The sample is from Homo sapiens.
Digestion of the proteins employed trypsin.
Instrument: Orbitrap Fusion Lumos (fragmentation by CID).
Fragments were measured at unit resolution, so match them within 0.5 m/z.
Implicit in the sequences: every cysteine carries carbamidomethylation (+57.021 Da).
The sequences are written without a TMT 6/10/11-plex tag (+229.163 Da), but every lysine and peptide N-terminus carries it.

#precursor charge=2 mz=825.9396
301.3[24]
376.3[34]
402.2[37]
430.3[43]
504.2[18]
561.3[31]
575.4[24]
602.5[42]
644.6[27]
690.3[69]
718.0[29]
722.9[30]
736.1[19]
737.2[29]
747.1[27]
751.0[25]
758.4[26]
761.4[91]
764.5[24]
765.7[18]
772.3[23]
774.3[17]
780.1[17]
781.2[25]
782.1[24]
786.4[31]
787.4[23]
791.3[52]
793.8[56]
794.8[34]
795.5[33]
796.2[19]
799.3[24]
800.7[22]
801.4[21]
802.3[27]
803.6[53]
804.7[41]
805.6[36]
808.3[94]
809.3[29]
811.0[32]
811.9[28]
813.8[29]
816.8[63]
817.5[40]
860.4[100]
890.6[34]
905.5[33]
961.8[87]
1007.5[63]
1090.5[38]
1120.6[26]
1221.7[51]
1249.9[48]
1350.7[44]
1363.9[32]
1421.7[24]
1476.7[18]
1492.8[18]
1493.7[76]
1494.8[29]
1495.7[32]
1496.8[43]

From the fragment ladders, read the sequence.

The 2+ precursor at m/z 825.9396 corresponds to a neutral mass of 1649.865 Da.

y-ion series, C-terminus onward, starting at 19.018 (water plus a proton):
y? 791.3: +772.3 = an open gap
y? 890.6: +99.3 = V
y? 1090.5: +199.9 = perhaps A + E, or L/I + S, or T + V (order unknown)
y? 1221.7: +131.2 = M
y? 1350.7: +129.0 = E
Spacing between the final y ion and MH+: 300.2 = A with the terminal +229.16

The b series goes from the N-terminus, and its starting value is a proton (1.007):
b1 301.3: +300.3 = A with the terminal +229.16
b2 430.3: +129.0 = E
b3 561.3: +131.0 = M
b4 690.3: +129.0 = E
b5 761.4: +71.1 = A
b6 860.4: +99.0 = V
b7 1007.5: +147.1 = F
b8 1120.6: +113.1 = L/I
b? 1476.7: +356.1 = an open gap
MH+ - H2O - last b ion: 156.2 = R

Partial sequence: AEMEAVFL{356.1}R. Read L as L or I.

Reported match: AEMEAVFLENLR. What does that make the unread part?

The gap of 356.1 is ENL, calculated 356.170.
Its calculated mass is 1649.865 Da, and the precursor gives 1649.865.

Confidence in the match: 0.99
Fragment annotation:
y6: 791.3
y7 +V: 890.6
y9 +EA: 1090.5
y10 +M: 1221.7
y11 +E: 1350.7
b1 +A: 301.3
b2 +E: 430.3
b3 +M: 561.3
b4 +E: 690.3
b5 +A: 761.4
b6 +V: 860.4
b7 +F: 1007.5
b8 +L: 1120.6
b11 +ENL: 1476.7
y3 or a2: 402.2
prec-H2O++: 816.8